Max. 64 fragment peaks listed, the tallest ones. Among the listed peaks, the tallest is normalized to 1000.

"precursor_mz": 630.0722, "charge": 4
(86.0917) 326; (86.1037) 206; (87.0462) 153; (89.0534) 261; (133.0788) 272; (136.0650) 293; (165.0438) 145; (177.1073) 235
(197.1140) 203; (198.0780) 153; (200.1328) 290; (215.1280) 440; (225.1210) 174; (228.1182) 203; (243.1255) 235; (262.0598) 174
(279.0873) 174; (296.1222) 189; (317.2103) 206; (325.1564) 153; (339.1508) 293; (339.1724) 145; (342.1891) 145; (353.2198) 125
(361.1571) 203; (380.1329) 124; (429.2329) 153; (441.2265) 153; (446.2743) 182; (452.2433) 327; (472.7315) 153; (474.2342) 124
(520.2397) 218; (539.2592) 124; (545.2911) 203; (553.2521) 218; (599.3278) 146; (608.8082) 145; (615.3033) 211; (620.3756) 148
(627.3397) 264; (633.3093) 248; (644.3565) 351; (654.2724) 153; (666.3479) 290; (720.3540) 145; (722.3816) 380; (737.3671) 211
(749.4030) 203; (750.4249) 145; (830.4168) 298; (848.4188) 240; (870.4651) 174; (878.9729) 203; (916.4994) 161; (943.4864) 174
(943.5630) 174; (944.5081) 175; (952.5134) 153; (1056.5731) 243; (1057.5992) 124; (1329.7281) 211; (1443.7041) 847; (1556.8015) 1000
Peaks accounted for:
317.2103: y3 +GIK
620.3756: y6 +GFV
749.4030: y7 +E
943.4864: y8 +H(cam)
1056.5731: y9 +L
608.8082: y10(2+) +C(cam)
1329.7281: y11 +L
1443.7041: y12 +N
722.3816: y12(2+)
1556.8015: y13 +L
878.9729: y15(2+) +SL
243.1255: b2 +EI
633.3093: b5 +NLY
848.4188: b7 +QS
200.1328: y4-17(2+)
870.4651: y15-17(2+)
225.1210: b2-18
339.1724: b3-18
452.2433: b4-18
615.3033: b5-18
830.4168: b7-18
944.5081: b8-17
215.1280: a2
Possible sequences:
1) EINLYQSLLNLC(cam)LH(cam)EGFVGIK	likely, 75%
2) other	long shot, 25%

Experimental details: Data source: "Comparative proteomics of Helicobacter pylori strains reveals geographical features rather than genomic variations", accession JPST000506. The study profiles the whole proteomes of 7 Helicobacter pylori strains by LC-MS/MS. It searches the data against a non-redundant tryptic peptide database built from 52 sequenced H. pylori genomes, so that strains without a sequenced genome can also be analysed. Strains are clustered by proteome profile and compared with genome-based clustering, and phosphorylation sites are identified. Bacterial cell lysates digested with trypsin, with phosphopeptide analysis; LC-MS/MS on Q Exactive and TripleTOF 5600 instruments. Conditions of this sample: organism: Helicobacter pylori. The protease here was trypsin.